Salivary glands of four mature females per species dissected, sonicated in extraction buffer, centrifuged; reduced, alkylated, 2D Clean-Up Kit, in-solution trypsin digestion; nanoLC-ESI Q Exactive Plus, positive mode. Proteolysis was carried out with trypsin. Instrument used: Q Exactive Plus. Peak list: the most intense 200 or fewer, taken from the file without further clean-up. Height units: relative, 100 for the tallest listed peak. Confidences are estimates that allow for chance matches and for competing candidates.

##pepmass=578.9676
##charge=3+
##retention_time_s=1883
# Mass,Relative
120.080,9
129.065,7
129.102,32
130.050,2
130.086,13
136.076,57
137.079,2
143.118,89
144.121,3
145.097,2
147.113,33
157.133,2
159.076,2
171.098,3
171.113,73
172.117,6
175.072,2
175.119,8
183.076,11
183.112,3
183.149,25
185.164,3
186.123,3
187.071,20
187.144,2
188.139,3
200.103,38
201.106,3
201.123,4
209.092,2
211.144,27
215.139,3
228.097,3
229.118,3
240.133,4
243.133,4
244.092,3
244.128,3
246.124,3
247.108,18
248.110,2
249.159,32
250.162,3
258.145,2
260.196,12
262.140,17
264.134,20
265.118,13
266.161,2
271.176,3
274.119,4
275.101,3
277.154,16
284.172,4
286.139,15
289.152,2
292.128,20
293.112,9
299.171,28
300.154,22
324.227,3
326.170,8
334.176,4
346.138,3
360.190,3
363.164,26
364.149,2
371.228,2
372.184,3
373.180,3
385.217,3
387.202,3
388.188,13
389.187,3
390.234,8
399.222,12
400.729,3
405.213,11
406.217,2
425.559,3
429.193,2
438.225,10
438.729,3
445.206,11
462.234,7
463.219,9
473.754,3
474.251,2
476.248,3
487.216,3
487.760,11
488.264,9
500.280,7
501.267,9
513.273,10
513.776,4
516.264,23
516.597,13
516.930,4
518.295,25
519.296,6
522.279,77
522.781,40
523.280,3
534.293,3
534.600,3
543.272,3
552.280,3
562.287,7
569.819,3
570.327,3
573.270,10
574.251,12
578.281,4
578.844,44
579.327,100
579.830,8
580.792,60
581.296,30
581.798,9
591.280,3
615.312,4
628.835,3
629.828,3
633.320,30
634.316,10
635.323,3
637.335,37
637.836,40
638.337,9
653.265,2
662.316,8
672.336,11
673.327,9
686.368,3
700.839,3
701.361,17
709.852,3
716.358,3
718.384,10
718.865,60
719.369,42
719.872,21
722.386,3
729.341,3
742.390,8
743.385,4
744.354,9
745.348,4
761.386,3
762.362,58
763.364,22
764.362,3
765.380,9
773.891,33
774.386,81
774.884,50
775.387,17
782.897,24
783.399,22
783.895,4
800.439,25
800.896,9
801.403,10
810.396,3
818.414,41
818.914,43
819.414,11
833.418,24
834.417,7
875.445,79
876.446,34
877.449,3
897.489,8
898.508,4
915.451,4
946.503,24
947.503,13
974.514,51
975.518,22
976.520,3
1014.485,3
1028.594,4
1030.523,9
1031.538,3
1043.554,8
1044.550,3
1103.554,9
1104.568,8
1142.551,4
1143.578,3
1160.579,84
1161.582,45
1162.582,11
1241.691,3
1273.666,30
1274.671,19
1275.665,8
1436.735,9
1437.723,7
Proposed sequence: VAQYLGEVLEDQKDK, high
Modified residues: none
Chemical formula: C76H123N19O27
Calculated mass: 1733.8836 Da
Error: -1.5 ppm
Residues the ladder does not order: none
Ions assigned:
m/z 147.113: y1
m/z 262.140: y2
m/z 390.234: y3
m/z 518.295: y4
m/z 633.320: y5
m/z 762.362: y6
m/z 875.445: y7
m/z 438.225: y7++
m/z 974.514: y8
m/z 487.760: y8++
m/z 1103.554: y9
m/z 552.280: y9++
m/z 1160.579: y10
m/z 580.792: y10++
m/z 1273.666: y11
m/z 637.335: y11++
m/z 1436.735: y12
m/z 718.865: y12++
m/z 782.897: y13++
m/z 818.414: y14++
m/z 171.113: b2
m/z 299.171: b3
m/z 462.234: b4
m/z 761.386: b7
m/z 129.102: y1-H2O
m/z 130.086: y1-NH3
m/z 244.128: y2-H2O
m/z 500.280: y4-H2O
m/z 501.267: y4-NH3
m/z 543.272: y9-H2O++
m/z 773.891: y13-H2O++
m/z 774.386: y13-NH3++
m/z 445.206: b4-NH3
m/z 615.312: b6-NH3
m/z 744.354: b7-NH3
m/z 143.118: a2
m/z 271.176: a3
m/z 159.076: int. GE-CO
m/z 187.071: int. GE
m/z 200.103: int. AQ
m/z 201.123: int. EV-CO
m/z 215.139: int. LE-CO
m/z 229.118: int. EV
m/z 243.133: int. LE
m/z 244.092: int. DQ
m/z 249.159: int. YL-CO
m/z 264.134: int. QY-CO
m/z 277.154: int. YL
m/z 286.139: int. GEV
m/z 292.128: int. QY
m/z 300.154: int. LGE
m/z 334.176: int. YLG
m/z 363.164: int. AQY
m/z 372.184: int. DQK
m/z 399.222: int. LGEV
m/z 405.213: int. QYL
m/z 463.219: int. YLGE
m/z 476.248: int. AQYL
m/z 487.216: int. DQKD
m/z 136.076: Y immonium
m/z 137.079: Y immonium M+1
m/z 144.121: a2 M+1
m/z 172.117: b2 M+1
m/z 201.106: int. AQ M+1
m/z 250.162: int. YL-CO M+1
m/z 406.217: int. QYL M+1
m/z 438.729: y7++ M+1
m/z 488.264: y8++ M+1
m/z 519.296: y4 M+1
m/z 581.296: y10++ M+1
m/z 581.798: y10++ M+2
m/z 637.836: y11++ M+1
m/z 638.337: y11++ M+2
m/z 719.369: y12++ M+1
m/z 719.872: y12++ M+2
m/z 763.364: y6 M+1
m/z 764.362: y6 M+2
m/z 774.884: y13-NH3++ M+1
m/z 775.387: y13-NH3++ M+2
m/z 783.399: y13++ M+1
m/z 783.895: y13++ M+2
m/z 818.914: y14++ M+1
m/z 819.414: y14++ M+2
m/z 876.446: y7 M+1
m/z 877.449: y7 M+2
m/z 975.518: y8 M+1
m/z 976.520: y8 M+2
m/z 1161.582: y10 M+1
m/z 1162.582: y10 M+2
m/z 1274.671: y11 M+1
m/z 1275.665: y11 M+2